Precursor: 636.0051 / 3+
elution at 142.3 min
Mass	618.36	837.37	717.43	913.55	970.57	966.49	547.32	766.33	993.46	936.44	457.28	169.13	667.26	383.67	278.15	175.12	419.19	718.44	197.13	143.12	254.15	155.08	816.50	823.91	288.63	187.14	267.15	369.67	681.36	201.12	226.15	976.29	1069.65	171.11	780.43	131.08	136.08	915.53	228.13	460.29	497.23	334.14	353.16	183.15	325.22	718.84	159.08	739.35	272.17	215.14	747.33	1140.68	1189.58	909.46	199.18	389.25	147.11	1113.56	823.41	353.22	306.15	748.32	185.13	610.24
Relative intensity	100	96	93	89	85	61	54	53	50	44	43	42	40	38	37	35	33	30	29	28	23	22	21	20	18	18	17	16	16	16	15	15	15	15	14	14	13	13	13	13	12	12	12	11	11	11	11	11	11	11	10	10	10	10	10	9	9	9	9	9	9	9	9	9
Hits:
- HTNPC(cam)GVAVGPVVASALTR (secure, 99%)
Molecular formula: C81H136N26O25S
Calculated mass: 1904.9891 Da
Share of listed intensity explained: 74%
Precursor neutral mass: 1904.993 Da
Peak identities:
618.36 y6
837.37 b8
717.43 y7
913.55 y9
970.57 y10
547.32 y5
766.33 b7
993.46 b10
936.44 b9
457.28 y9(2+)
169.13 int PV-CO
667.26 b6
383.67 b7(2+)
175.12 y1
419.19 b8(2+)
197.13 int PV
143.12 int VA-CO
254.15 int VGP
155.08 int GP
816.50 y8
187.14 int LT-CO
1069.65 y11
171.11 int VA
131.08 int AS-CO
228.13 int GVA
460.29 y4
497.23 b10(2+)
334.14 b6(2+)
353.16 b3
159.08 int AS
215.14 int LT
1140.68 y12
1189.58 b12
389.25 y3
353.22 int VGPV
748.32 b7-H2O
185.13 int AL
610.24 b5

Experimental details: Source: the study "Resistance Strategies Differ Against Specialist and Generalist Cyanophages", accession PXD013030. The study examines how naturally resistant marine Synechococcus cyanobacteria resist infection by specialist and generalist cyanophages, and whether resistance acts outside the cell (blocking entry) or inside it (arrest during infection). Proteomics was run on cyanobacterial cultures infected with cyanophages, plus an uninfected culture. The enzyme used for digestion was trypsin. How were the spectra acquired? On Q Exactive, using HCD.